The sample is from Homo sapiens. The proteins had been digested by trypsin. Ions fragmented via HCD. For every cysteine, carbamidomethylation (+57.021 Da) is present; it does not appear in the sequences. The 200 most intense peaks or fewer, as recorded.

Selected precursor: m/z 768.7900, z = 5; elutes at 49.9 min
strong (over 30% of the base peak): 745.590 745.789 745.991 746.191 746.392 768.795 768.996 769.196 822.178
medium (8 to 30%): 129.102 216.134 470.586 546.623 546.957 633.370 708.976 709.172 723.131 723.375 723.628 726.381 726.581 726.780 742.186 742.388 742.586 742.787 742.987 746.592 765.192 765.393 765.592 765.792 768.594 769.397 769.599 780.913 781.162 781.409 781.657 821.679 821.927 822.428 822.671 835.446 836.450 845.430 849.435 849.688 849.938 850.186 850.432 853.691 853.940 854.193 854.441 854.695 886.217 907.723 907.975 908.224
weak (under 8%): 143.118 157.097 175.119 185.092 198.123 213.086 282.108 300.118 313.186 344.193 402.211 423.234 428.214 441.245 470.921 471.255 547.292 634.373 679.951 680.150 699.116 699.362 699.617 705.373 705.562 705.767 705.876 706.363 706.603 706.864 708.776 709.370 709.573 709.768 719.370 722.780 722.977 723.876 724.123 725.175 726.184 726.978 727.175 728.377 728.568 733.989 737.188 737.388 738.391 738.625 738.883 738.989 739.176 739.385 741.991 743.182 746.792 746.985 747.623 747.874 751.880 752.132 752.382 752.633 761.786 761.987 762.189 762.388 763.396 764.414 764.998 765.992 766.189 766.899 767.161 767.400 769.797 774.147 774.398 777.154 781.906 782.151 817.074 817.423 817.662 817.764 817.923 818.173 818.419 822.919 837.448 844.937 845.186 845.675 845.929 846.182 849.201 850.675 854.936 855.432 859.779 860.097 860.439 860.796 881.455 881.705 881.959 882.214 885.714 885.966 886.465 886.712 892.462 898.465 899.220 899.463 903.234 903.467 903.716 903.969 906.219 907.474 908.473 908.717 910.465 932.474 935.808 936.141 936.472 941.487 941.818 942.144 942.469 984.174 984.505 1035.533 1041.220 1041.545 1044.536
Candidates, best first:
* DPSKQ(deam)YGLKMKTSRAFFSEVERRFDAMPFTLR, probability 65%
* DPSKQYGLKMKTSRAFFSEVERRFDAMPFTLR picked at isotope +1, probability 25%
A deamidated peptide is hard to tell from a heavier isotope of the unmodified one.
Species: Homo sapiens
Assigned peaks (best match): y31⁵⁺ iso1 (745.991), y31⁵⁺ iso2 (746.191), y31⁵⁺ (745.789), y31⁵⁺ iso3 (746.392), parent⁵⁺ iso1 (768.996), parent⁵⁺ iso2 (769.196), parent⁵⁺ (768.795), y7 (835.446), parent⁵⁺ iso3 (769.397), parent-NH3⁵⁺ iso1 (765.592), y7 iso1 (836.450), y30⁵⁺ iso1 (726.581), parent-NH3⁵⁺ (765.393), parent-NH3⁵⁺ iso2 (765.792), y30⁵⁺ iso2 (726.780), y30⁵⁺ (726.381), y5 (633.370), parent-H2O⁵⁺ (765.192), y13³⁺ (546.623), y11³⁺ (470.586), y13³⁺ iso1 (546.957), y30⁵⁺ iso3 (726.978), y1 (175.119), parent-NH3⁵⁺ iso3 (765.992), y11³⁺ iso1 (470.921), a2 (185.092), y13³⁺ iso2 (547.292), b3 (300.118), y11²⁺ (705.373), b3-H2O (282.108), y7 iso2 (837.448), b2 (213.086), y11³⁺ iso2 (471.255), y5 iso1 (634.373), y24³⁺ iso1 (984.505), b4 (428.214), y11²⁺ iso1 (705.876), y6 (764.414), y24³⁺ (984.174)